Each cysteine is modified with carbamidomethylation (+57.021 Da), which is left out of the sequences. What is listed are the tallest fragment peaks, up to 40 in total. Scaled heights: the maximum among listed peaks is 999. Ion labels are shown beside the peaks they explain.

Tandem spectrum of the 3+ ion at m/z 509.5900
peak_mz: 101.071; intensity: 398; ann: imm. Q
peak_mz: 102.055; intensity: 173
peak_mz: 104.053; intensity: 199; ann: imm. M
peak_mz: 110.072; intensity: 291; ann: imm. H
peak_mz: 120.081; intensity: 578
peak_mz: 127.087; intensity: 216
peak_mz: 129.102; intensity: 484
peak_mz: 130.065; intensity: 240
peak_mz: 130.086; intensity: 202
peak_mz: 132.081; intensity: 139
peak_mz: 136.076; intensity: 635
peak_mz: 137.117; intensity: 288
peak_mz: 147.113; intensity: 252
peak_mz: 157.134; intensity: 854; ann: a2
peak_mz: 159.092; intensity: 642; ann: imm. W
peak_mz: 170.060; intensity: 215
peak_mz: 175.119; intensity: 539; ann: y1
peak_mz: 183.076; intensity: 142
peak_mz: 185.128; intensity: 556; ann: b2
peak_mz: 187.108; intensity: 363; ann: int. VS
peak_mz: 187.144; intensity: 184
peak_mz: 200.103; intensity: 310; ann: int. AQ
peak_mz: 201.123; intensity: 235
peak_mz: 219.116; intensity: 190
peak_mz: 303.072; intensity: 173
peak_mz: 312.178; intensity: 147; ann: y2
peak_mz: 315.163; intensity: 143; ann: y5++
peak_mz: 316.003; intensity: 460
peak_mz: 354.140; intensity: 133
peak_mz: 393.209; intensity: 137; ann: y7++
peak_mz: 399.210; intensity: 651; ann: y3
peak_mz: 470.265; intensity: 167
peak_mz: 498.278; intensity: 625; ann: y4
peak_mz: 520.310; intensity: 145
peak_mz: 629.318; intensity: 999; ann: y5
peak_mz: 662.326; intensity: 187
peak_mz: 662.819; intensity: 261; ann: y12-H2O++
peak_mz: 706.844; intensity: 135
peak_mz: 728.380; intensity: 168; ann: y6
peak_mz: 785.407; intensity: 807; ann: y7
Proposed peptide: LAQAN[+0.9840]GWGVMVSHR
Conf.: 80%
Other contenders: LAQ[+0.9840]ANGWGVMVSHR 10%; LAQANGWGVMVSHR selected as M+1 5%
Source protein: Alpha-enolase (ENO1, P06733)
Organism: Homo sapiens
Precursor neutral mass: 1525.748 Da

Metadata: Sample source (organism): Homo sapiens. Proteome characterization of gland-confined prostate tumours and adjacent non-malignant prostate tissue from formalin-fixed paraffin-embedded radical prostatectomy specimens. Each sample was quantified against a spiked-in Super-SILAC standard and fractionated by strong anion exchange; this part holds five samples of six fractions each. Conditions of this sample: material: prostate tissue, formalin-fixed paraffin-embedded; method: Super-SILAC spike-in standard, SAX fractionation, Q Exactive; extract: whole cell protein extract, FASP digest. Proteins were proteolysed with trypsin. Fragmentation was carried out by HCD.